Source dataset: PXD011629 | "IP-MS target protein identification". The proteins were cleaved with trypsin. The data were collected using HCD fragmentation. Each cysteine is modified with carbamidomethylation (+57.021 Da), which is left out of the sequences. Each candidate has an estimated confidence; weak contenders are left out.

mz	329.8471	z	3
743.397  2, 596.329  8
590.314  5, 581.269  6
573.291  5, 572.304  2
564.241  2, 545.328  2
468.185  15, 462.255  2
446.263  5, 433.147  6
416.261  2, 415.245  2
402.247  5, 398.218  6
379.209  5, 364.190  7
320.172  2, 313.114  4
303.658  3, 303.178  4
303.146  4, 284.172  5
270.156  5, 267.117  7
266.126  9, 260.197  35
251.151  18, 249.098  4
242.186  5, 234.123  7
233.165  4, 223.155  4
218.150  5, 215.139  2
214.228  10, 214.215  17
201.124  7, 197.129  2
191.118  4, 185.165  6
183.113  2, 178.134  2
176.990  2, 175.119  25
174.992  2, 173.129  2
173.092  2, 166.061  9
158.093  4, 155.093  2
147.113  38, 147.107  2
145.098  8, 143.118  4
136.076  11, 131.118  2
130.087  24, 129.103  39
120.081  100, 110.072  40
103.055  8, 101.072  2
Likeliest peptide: FIHQSDLK (prob. 0.99)
Chemical formula: C45H70N12O13
Mass error: +1.0 ppm
Explained intensity: 62%
Cleavages seen: 5 of 7
Species: Homo sapiens
Measured neutral mass: 986.519 Da
Order not fixed by the main ion series: F1-I2, S5-D6
Identified fragments:
imm. F 120.081
imm. H 110.072
y1-H2O 129.103
y1 147.113
y2 260.197
y1-NH3 130.087
int(IH) 251.151
int(HQSD) 468.185
int(HQ) 266.126
y6²⁺ 364.190
b3 398.218
y5 590.314
y5-NH3 573.291
y2-H2O 242.186
int(IHQ) 379.209
int(IH-CO) 223.155
a2 233.165
y4 462.255
imm. Q 101.072
y5-H2O 572.304